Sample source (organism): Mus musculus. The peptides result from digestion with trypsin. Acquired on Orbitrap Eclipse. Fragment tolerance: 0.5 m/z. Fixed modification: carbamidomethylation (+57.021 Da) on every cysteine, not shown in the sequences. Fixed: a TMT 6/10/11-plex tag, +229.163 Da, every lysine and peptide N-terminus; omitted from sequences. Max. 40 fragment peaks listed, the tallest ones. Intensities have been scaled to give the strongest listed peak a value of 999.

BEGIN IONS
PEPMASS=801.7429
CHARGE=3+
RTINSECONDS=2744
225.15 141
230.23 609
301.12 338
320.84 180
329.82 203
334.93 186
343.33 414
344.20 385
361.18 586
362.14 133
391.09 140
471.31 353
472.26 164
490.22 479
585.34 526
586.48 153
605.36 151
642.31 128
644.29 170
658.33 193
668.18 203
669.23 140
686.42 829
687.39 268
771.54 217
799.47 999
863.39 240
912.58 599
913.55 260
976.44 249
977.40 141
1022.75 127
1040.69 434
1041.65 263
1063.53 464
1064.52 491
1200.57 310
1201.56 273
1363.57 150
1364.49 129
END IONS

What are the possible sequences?
LQNTLIQYHSIEEDEWR - firm

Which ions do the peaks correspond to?
361.18 [y2]; 490.22 [y3]; 605.36 [y4]; 863.39 [y6]; 976.44 [y7]; 1063.53 [y8]; 1200.57 [y9]; 1363.57 [y10]; 343.33 [b1]; 471.31 [b2]; 585.34 [b3]; 686.42 [b4]; 799.47 [b5]; 912.58 [b6]; 1040.69 [b7]; 658.33 [a4]; 362.14 [y2 13C]; 586.48 [b3 13C]; 687.39 [b4 13C]; 913.55 [b6 13C]; 977.40 [y7 13C]; 1041.65 [b7 13C]; 1201.56 [y9 13C]; 1364.49 [y10 13C]

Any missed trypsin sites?
There are none.

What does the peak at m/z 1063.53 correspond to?
That peak, m/z 1063.53, is y8: the last 8 residues (SIEEDEWR), charge 1+.

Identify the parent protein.
StAR-related lipid transfer protein 4 (Stard4, Q80SX0), residues 30 to 46.

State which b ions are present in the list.
b1, b2, b3, b4, b5, b6 and b7.